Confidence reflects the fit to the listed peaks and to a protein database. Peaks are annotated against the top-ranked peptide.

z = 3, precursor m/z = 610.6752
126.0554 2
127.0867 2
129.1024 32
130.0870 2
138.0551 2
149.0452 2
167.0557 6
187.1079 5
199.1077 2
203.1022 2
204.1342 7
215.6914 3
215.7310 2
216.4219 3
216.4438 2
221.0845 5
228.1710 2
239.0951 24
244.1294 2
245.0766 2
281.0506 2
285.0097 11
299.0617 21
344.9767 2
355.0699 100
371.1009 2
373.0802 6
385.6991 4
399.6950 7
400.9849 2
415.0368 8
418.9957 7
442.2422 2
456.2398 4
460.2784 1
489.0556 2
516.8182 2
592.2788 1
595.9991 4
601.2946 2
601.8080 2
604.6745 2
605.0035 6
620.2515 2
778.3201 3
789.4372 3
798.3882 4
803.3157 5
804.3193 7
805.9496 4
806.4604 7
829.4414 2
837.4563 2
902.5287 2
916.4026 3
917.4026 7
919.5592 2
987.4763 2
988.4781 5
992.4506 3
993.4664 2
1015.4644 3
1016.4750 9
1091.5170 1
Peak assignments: 806.4604 y6 | 919.5592 y7 | 460.2784 y7²⁺ | 516.8182 y8²⁺ | 203.1022 b2 | 798.3882 b8 | 399.6950 b8²⁺ | 456.2398 b9²⁺ | 789.4372 y6-NH3 | 902.5287 y7-NH3 | 805.9496 y14-NH3²⁺ | 604.6745 p-H2O³⁺ | 605.0035 p-NH3³⁺
Candidate: TTSGRSAHLISKYRPR, probability 90%
Mods: none
Chemical formula: C78H132N28O23
Calculated mass: 1829.0020 Da
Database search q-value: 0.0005
Protein match: Pyruvate kinase (HERILL_LOCUS7811, A0A7R8UQ63)
Protein positions: 469-484
Order taken from the database: S3-H8, S11-R16

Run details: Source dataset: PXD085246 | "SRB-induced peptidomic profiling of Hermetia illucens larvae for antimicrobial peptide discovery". Organism: Hermetia illucens. Recorded for this sample: material: whole larvae; time: fifth-instar larvae, 24 h after challenge; treatment: untreated control; extract: 8 M urea lysate, ultrafiltration filtrate (peptides). No protease step here; the peptides were measured undigested. The fragmentation method was HCD, and the measurements were made on Q Exactive HF-X.